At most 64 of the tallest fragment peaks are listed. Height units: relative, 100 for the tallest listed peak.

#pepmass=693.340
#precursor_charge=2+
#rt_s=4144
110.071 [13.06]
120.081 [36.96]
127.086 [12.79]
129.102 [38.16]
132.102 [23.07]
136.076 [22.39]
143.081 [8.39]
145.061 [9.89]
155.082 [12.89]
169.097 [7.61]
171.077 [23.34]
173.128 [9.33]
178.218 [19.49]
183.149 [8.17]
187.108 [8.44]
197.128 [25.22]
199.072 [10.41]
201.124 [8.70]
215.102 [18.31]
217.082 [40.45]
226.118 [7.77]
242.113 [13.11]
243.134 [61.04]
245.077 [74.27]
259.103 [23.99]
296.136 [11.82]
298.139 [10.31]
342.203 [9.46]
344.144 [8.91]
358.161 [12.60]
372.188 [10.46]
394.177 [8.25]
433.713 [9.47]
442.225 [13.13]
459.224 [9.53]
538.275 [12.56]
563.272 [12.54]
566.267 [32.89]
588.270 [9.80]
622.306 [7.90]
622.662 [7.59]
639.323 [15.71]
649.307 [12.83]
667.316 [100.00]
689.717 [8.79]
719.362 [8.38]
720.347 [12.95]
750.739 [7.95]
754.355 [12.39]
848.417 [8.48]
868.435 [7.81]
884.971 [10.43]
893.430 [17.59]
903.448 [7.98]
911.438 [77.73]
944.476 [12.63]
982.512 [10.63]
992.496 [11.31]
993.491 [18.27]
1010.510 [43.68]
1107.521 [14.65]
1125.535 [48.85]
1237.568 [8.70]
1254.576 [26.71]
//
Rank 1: SGNLGHTPFVDEL
Confidence: 99%
Formula: C61H92N16O21
Explained intensity: 67%
Bonds covered: 10 of 12
Protein match: Cytochrome b-c1 complex subunit 2, mitochondrial (UQCRC2, P22695)
Observed mass: 1384.665 Da
Order not shown by the fragments: S1-G2, G5-H6
Fragment matches: 667.316: b7; 911.438: b9; 245.077: int DE; 243.134: y2-H2O; 1125.535: b11; 1010.510: b10; 217.082: int DE-CO; 120.081: immonium F; 566.267: b6; 1254.576: b12; 259.103: b3; 132.102: y1; 215.102: int VD; 893.430: b9-H2O; 639.323: a7; 1107.521: b11-H2O; 110.071: immonium H; 649.307: b7-H2O; 358.161: y3-H2O; 538.275: a6; 563.272: b11++; 296.136: int GHT; 992.496: b10-H2O; 982.512: a10; 372.188: b4; 145.061: b2; 588.270: int PFVDE; 459.224: int PFVD; 344.144: int VDE; 187.108: int VD-CO; 719.362: y6; 622.306: y5

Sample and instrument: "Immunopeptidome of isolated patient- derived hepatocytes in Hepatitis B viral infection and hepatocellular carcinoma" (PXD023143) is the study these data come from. In terms of species, the sample is from Homo sapiens. Sample conditions: extract: HLA-I bound peptides (immunoprecipitation). No protease step here; the peptides were measured undigested. The instrument was Orbitrap Fusion Lumos, and the fragmentation method was HCD.